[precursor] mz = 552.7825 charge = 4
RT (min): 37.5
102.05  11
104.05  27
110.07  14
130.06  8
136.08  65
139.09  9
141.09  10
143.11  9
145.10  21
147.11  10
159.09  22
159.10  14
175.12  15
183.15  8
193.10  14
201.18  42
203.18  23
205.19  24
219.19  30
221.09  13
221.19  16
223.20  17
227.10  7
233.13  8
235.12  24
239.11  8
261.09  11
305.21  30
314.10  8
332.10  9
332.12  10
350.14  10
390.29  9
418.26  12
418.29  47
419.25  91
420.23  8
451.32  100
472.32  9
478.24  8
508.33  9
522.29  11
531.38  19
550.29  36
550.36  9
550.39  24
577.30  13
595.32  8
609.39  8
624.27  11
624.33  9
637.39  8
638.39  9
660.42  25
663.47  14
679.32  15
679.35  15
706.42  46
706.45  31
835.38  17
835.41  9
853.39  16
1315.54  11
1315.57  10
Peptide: [iTRAQ8plex]-NMESSMESDMVLVK[iTRAQ8plex]
Est. probability: 99%
Competing matches: none
Formula: C78[13C]14H158N22[15N]2O31S3
Monoisotopic mass: 2207.1097 Da
Precursor error: -4.0 ppm
Matched intensity: 33%
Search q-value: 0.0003
Protein match: Microtubule-associated protein (MAP4, A0ABI8AQJ9)
Location: 294-307
Organism: Felis catus
Order not shown by the fragments: M6-D9, M10-V11
Fragment assignments:
y1	451.32
b1	419.25
b2	550.29
cleaved tag	305.21
M immonium	104.05
y2	550.39
b5	853.39
b3	679.35
y3	663.47
b9	1315.54
E immonium	102.05
a2	522.29
b5-H2O	835.41

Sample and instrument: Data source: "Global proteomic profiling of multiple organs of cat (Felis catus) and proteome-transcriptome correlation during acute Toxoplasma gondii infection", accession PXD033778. The biological source of the sample is Felis catus. Recorded for this sample: time: 7 days post-infection. Digestion enzyme: trypsin. Instrument: TripleTOF 5600.